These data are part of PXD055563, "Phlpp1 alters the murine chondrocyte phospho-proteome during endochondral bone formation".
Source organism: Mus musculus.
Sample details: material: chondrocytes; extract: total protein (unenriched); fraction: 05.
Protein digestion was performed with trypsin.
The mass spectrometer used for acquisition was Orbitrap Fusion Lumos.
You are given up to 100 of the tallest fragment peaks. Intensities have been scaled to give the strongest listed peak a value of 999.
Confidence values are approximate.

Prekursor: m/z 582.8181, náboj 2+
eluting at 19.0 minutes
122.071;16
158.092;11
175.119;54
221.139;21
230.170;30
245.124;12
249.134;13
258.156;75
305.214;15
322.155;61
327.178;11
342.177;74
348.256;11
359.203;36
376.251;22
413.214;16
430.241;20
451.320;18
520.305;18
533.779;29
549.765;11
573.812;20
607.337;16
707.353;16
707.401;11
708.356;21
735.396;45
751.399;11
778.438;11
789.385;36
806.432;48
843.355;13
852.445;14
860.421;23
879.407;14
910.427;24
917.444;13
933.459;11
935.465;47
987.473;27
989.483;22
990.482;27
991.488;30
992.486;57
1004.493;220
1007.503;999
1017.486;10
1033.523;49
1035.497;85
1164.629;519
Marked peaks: y(1) +R 175.12 | y(3) +PS 359.20 | y(4) +A 430.24 | y(8) 789.39 | b(1) +[TMTpro]-A 376.25 | b(3) +GS 520.31 | b(4) +S 607.34 | b(5) +Q 735.40 | b(6) +A 806.43 | y(1)-NH3 158.09 | y(2)-NH3 245.12 | y(3)-NH3 342.18 | y(4)-NH3 413.21 | a(1) 348.26 | a(5) 707.40 | a(6) 778.44 | parent-H2O^2 573.81 | parent 1164.63 | cleaved tag 305.21
Peptide call: [TMTpro]-AGSSQAPSR
Posterior probability: 90%
PTMs: a TMTpro tag on the N-terminus
Molecular formula: C41[13C]7H82N14[15N]2O17
Mass error: -0.3 ppm
Share of listed intensity explained: 33%
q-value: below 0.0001
Source protein: Cytoskeleton-associated protein 2 (Ckap2, Q3V1H1)
Position in protein: 299-307
Species: Mus musculus
Measured neutral mass: 1163.622 Da
Residues the ladder does not order: G2-S3, P7-S8